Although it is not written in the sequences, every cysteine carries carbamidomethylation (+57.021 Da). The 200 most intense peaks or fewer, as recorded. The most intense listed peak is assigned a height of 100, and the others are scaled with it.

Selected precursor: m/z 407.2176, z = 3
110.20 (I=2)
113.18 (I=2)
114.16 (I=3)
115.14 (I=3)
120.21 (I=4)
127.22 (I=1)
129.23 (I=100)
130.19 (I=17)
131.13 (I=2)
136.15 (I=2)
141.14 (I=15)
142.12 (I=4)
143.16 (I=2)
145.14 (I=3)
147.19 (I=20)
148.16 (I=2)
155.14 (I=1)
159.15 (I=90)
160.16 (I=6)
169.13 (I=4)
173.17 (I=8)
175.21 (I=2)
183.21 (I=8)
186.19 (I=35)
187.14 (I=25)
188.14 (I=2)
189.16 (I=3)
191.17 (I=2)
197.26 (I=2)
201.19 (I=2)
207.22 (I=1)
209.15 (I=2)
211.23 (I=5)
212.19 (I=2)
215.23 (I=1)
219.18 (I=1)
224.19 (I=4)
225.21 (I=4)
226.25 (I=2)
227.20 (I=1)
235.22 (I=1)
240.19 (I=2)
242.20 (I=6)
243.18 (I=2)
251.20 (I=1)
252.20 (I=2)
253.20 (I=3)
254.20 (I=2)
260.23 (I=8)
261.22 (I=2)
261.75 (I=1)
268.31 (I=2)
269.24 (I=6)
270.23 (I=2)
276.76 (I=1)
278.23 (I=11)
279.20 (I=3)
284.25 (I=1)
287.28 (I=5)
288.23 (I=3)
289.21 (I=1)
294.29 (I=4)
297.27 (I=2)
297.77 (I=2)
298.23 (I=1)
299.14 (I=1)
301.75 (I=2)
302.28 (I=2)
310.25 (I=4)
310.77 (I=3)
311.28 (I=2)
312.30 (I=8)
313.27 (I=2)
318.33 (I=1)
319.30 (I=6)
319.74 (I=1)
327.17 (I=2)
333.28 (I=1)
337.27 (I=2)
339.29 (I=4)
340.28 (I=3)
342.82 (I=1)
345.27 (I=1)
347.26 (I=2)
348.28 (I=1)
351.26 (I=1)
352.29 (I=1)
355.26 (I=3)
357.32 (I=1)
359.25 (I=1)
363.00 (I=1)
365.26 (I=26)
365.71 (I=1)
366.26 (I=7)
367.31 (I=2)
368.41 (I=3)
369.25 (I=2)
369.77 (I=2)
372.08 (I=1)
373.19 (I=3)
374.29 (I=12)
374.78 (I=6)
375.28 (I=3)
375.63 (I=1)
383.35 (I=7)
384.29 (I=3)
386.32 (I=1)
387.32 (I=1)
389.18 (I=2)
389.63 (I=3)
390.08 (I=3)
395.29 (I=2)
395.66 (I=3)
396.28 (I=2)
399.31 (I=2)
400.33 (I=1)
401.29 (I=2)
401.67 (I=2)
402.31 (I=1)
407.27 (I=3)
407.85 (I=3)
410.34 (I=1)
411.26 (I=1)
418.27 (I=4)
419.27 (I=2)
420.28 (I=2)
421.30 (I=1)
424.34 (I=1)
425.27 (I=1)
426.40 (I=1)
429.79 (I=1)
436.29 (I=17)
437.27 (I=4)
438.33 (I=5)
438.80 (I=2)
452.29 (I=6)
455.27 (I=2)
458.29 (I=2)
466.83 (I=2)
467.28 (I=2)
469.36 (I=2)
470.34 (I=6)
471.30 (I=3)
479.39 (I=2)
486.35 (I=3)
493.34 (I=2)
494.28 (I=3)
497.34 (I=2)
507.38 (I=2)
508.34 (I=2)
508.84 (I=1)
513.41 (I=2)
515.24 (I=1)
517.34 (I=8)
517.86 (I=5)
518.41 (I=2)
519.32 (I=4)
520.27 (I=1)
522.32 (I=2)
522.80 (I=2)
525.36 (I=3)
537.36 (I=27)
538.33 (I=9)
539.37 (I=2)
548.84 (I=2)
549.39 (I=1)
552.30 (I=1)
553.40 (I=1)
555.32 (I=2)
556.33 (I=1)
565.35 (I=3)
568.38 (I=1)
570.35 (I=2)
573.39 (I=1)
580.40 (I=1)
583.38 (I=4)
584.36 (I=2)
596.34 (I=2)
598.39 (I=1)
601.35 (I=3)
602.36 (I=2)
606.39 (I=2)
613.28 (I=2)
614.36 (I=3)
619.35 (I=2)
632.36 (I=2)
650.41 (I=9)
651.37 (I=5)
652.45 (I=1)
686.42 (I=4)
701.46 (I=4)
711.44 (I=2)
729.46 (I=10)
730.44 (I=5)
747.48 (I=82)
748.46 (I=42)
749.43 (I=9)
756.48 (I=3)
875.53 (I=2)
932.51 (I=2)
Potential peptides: {"DATGKPLTASMK": "high, 99%"}
PTMs: none | Molecular formula: C51H90N14O18S | Calculated mass: 1218.6278 Da | Error: +2.6 ppm | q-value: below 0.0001 | Source protein: Transcription initiation factor IIB (tfb, A9A391) | Location: 84-95 | Taxon: Nitrosopumilus maritimus | Measured neutral mass: 1218.631 Da
Peaks accounted for: {"129.23": "y1-H2O", "147.19": "y1", "159.15": "a2", "169.13": "b2-H2O", "183.21": "y3^2", "278.23": "y2", "347.26": "y3-H2O", "365.26": "y3", "374.29": "y7^2", "436.29": "y4", "437.27": "y4+i", "537.36": "y5", "538.33": "y5+i", "650.41": "y6", "651.37": "y6+i", "729.46": "y7-H2O", "747.48": "y7", "748.46": "y7+i"}

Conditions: The sample was sourced from Nitrosopumilus maritimus SCM1. Recorded for this sample: strain: SCM1; material: whole cells; medium: trace metal clean medium with 1 mM ammonia. Digest: trypsin. Note that the instrument was Orbitrap Fusion. Fragment masses are of low resolution, good to about 0.5 m/z.